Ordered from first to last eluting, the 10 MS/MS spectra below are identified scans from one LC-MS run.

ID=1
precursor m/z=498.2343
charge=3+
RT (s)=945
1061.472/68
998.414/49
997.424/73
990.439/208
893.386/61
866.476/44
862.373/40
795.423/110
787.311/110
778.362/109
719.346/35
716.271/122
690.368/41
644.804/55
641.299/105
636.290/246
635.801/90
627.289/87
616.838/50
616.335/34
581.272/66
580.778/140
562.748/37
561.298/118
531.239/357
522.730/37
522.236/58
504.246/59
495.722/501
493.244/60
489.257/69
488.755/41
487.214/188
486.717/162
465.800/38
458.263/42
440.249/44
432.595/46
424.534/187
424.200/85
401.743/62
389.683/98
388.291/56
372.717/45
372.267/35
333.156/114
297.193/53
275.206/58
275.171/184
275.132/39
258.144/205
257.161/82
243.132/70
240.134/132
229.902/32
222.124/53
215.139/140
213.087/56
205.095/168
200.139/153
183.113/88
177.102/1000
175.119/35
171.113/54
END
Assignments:
275.171	y2
504.246	y4
641.299	y5
778.362	y6
389.683	y6^2
893.386	y7
990.439	y8
495.722	y8^2
1061.472	y9
531.239	y9^2
580.778	y10^2
644.804	y11^2
205.095	b2
333.156	b3
257.161	y2-H2O
258.144	y2-NH3
487.214	y4-NH3
522.236	y9-H2O^2
522.730	y9-NH3^2
635.801	y11-H2O^2
636.290	y11-NH3^2
486.717	b9-NH3^2
177.102	a2
171.113	internal VA
213.087	internal PD
716.271	internal PDHHND
Top hit: GFQVAPDHHNDQK [99%]
Cleavages seen: 9 of 12

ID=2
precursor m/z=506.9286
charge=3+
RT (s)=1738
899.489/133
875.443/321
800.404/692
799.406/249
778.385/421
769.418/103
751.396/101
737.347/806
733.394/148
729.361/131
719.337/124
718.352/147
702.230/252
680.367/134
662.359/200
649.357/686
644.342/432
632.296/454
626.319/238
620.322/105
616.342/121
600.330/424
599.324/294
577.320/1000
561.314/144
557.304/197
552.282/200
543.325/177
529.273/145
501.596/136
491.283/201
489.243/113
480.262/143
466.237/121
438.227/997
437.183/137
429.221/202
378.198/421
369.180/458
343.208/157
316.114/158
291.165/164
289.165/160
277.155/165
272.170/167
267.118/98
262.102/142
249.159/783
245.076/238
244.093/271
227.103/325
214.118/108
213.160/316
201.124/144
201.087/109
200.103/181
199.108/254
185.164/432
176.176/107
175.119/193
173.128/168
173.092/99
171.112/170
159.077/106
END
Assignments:
291.165	y3
378.198	y4
491.283	y5
649.357	y7
778.385	y8
875.443	y9
438.227	y9^2
557.304	b7
644.342	b8
429.221	y9-H2O^2
626.319	b8-H2O
616.342	a8
214.118	internal GGV
Top hit: GKGGVTGSPEASISGSK [90%]
Cleavages seen: 7 of 16
Likely interfering peptide: YIC(+57.02)PHAPR/2 at m/z 507.25, with y1 175.119, y2 272.170, b2 277.155, y3 343.208, b3 437.183, y5 577.320, y6 737.347

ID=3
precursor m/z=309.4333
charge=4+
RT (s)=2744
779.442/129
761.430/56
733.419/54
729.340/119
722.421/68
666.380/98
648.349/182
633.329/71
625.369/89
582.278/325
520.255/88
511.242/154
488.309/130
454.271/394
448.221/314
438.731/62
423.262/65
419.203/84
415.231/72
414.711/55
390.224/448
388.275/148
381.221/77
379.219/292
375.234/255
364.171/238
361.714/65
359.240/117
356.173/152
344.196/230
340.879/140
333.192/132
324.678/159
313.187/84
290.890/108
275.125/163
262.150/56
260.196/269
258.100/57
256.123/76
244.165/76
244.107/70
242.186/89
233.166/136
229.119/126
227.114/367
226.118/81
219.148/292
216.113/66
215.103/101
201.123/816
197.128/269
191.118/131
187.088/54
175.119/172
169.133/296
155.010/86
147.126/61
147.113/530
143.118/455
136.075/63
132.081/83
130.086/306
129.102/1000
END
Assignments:
147.113	y1
260.196	y2
488.309	y4
625.369	y5
313.187	y5^2
722.421	y6
361.714	y6^2
779.442	y7
390.224	y7^2
454.271	y8^2
340.879	y9^3
379.219	y10^3
215.103	b2
129.102	y1-H2O
130.086	y1-NH3
242.186	y2-H2O
761.430	y7-H2O
381.221	y7-H2O^2
415.231	b8-NH3^2
Top hit: VDLKGPHVELK [99%]
Cleavages seen: 9 of 10

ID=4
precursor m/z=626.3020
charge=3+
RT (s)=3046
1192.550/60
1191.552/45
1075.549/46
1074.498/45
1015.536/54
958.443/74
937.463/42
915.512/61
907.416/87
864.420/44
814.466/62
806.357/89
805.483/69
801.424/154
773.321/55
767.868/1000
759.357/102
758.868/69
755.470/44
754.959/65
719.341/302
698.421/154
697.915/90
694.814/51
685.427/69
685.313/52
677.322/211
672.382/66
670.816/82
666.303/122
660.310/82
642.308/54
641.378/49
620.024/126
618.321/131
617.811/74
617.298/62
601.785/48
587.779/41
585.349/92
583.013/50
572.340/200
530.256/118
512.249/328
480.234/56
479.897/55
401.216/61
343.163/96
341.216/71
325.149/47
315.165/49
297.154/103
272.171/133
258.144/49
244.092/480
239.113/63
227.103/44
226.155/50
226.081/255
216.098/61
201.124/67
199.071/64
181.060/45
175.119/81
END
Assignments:
685.313	y6
958.443	y8
642.308	y11^2
670.816	y12^2
719.341	y13^2
767.868	y14^2
512.249	y14^3
244.092	b2
343.163	b3
1192.550	b11
758.868	y14-H2O^2
759.357	y14-NH3^2
226.081	b2-H2O
325.149	b3-H2O
216.098	a2
315.165	a3
201.124	internal IS
227.103	internal PE
Top hit: ENVPPGPEVC(+57.02)ISHQEGK [90%]
Cleavages seen: 7 of 16; From protein: LIM domain and actin binding 1 (Lima1, G3HX69)

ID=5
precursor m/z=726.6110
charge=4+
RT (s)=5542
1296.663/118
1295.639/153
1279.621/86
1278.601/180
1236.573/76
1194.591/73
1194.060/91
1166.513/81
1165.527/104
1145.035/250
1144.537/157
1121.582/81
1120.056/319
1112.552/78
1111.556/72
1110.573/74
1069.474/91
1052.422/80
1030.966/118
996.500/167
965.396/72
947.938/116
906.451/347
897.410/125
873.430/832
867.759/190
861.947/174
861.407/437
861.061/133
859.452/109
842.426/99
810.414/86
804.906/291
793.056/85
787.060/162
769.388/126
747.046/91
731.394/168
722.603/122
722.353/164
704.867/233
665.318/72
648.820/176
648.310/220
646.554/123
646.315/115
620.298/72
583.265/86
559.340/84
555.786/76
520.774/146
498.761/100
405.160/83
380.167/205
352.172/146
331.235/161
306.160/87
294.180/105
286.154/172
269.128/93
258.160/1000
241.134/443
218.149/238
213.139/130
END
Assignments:
218.149	y2
331.235	y3
559.340	y5
731.394	y7
859.452	y8
996.500	y9
498.761	y9^2
1110.573	y10
555.786	y10^2
704.867	y13^2
769.388	y14^2
1120.056	y20^2
747.046	y20^3
873.430	y24^3
906.451	y25^3
286.154	b2
665.318	b6
1069.474	b9
1295.639	b11
648.310	b11^2
804.906	b14^2
842.426	y8-NH3
1111.556	y20-NH3^2
1052.422	b9-NH3
1165.527	b10-NH3
583.265	b10-NH3^2
1278.601	b11-NH3
258.160	a2
722.353	parent-NH3^4
380.167	internal QNH
405.160	internal PC(+57.02)F
722.603	parent-NH3^4 iso1
Top hit: WVGGQHPC(+57.02)FIIAEIGQNHQGDLDIAK [99%]
Cleavages seen: 15 of 25

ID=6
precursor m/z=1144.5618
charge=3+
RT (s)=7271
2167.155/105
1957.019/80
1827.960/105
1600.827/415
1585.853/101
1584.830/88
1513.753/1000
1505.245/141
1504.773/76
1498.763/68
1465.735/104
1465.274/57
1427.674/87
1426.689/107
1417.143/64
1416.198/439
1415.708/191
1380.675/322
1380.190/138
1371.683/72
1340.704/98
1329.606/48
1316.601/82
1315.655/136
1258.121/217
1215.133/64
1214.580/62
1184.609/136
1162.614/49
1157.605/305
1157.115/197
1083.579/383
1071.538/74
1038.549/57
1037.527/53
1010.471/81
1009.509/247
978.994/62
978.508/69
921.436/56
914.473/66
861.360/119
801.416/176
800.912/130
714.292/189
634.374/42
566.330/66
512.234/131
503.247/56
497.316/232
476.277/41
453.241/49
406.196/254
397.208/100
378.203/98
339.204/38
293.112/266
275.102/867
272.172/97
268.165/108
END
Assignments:
272.172	y2
497.316	y4
634.374	y5
1184.609	y10
1340.704	y12
1600.827	y14
800.912	y14^2
1827.960	y16
914.473	y16^2
978.508	y17^2
1083.579	y19^2
1157.115	y20^2
1258.121	y22^2
1315.655	y23^2
1380.190	y24^2
1415.708	y25^2
1513.753	y27^2
1009.509	y27^3
293.112	b2
406.196	b3
503.247	b4
1371.683	y24-NH3^2
1504.773	y27-H2O^2
1505.245	y27-NH3^2
275.102	b2-H2O
378.203	a3
268.165	internal PVA
339.204	internal PIQ
397.208	internal PVAE
512.234	internal PVAED
566.330	internal PIQNL
801.416	y14^2 iso1
1416.198	y25^2 iso1
Top hit: (+42.01)-SYIPVAEDSDFPIQNLPYGVFSTQSHPKPR [99%]
Cleavages seen: 17 of 29

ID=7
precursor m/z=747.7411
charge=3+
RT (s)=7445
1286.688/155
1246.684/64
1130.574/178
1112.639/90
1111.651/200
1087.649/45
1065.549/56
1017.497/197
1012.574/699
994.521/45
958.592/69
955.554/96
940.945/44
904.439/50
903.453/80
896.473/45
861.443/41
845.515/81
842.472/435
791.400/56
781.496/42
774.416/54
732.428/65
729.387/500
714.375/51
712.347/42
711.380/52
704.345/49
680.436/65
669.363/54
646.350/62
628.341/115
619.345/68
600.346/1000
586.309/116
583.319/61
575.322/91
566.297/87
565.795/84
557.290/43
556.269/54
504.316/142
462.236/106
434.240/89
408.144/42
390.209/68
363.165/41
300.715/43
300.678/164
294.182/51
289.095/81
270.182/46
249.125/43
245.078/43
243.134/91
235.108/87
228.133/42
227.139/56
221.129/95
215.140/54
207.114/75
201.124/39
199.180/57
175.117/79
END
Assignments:
175.117	y1
390.209	y3
600.346	y5
300.678	y5^2
729.387	y6
842.472	y7
955.554	y8
1012.574	y9
1111.651	y10
235.108	b2
363.165	b4
462.236	b5
575.322	b6
646.350	b7
774.416	b8
903.453	b9
1017.497	b10
1130.574	b11
1286.688	b13
583.319	y5-NH3
711.380	y6-H2O
628.341	b7-H2O
207.114	a2
434.240	a5
215.140	internal LE-CO
228.133	internal NL
243.134	internal LE
270.182	internal GVL
Top hit: YAAGVLAQENLVGLLEPINTR [99%]
Cleavages seen: 16 of 20

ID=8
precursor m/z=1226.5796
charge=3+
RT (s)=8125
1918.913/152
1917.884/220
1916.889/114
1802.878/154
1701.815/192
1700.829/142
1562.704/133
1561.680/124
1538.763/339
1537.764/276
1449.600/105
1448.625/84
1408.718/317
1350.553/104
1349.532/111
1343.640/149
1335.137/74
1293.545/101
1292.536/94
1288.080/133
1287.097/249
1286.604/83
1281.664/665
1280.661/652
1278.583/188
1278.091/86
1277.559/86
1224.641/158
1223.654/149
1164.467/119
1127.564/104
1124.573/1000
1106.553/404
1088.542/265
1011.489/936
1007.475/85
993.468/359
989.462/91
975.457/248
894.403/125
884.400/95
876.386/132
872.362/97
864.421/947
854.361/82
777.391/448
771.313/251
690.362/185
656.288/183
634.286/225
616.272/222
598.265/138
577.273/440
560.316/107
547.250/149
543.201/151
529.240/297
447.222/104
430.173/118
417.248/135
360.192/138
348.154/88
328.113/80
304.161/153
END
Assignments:
304.161	y2
417.248	y3
577.273	y4
690.362	y5
777.391	y6
864.421	y7
1011.489	y8
1124.573	y9
1223.654	y10
1280.661	y11
1408.718	y12
1537.764	y13
1700.829	y14
1916.889	y16
1286.604	y22^2
547.250	b6
634.286	b7
894.403	b9
993.468	b10
1106.553	b11
1278.091	y22-NH3^2
430.173	b5-H2O
529.240	b6-H2O
616.272	b7-H2O
876.386	b9-H2O
975.457	b10-H2O
1088.542	b11-H2O
328.113	internal PDD
348.154	internal SPY
360.192	internal PYV
447.222	internal VSPY
543.201	internal PDDSQ
656.288	internal PDDSQL
1278.583	y22-NH3^2 iso1
1281.664	y11 iso1
1538.763	y13 iso1
1917.884	y16 iso1
Top hit: TGGMTVSPYVLPDDSQLDTYEQGVLFSSLC(+57.02)LER [99%]
Cleavages seen: 19 of 32

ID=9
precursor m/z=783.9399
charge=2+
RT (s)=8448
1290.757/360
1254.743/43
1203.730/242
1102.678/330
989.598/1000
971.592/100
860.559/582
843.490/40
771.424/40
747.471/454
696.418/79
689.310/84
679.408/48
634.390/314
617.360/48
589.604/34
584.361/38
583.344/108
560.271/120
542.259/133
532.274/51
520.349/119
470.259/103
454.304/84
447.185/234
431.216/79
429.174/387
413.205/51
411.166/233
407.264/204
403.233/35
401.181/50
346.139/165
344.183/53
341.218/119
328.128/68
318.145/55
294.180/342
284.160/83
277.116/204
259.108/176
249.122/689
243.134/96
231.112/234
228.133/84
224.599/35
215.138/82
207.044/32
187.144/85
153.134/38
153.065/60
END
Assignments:
294.180	y2
407.264	y3
520.349	y4
634.390	y5
747.471	y6
860.559	y7
989.598	y8
1102.678	y9
1203.730	y10
1290.757	y11
277.116	b2
617.360	y5-NH3
971.592	y8-H2O
259.108	b2-H2O
346.139	b3-H2O
447.185	b4-H2O
560.271	b5-H2O
689.310	b6-H2O
249.122	a2
187.144	internal TL-CO
215.138	internal TL
228.133	internal LN
243.134	internal LE
341.218	internal LLN
344.183	internal TLE
454.304	internal LLNI
470.259	internal ELLN
Top hit: EFSTLELLNILFK [99%]
Cleavages seen: 10 of 12

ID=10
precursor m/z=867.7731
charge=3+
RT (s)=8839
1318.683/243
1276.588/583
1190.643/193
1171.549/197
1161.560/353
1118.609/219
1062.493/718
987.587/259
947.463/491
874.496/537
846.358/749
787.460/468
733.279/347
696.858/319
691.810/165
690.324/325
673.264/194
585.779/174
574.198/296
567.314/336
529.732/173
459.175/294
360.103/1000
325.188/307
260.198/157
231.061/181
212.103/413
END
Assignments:
260.198	y2
787.460	y7
874.496	y8
987.587	y9
1118.609	y10
1318.683	y12
733.279	b6
846.358	b7
325.188	internal IPN
567.314	internal PNILE
Top hit: QC(+57.02)ESDIIPNILEAMISGELDILK [90%]
Cleavages seen: 8 of 22

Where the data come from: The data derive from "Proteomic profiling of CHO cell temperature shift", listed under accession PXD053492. The sample analysed here came from Cricetulus griseus. Experimental condition: strain: CHO-K1 (monoclonal antibody producing); material: cells; medium: SFM-II; treatment: 37 °C (no shift). The proteins were cleaved with trypsin. Setup: Orbitrap Eclipse, HCD.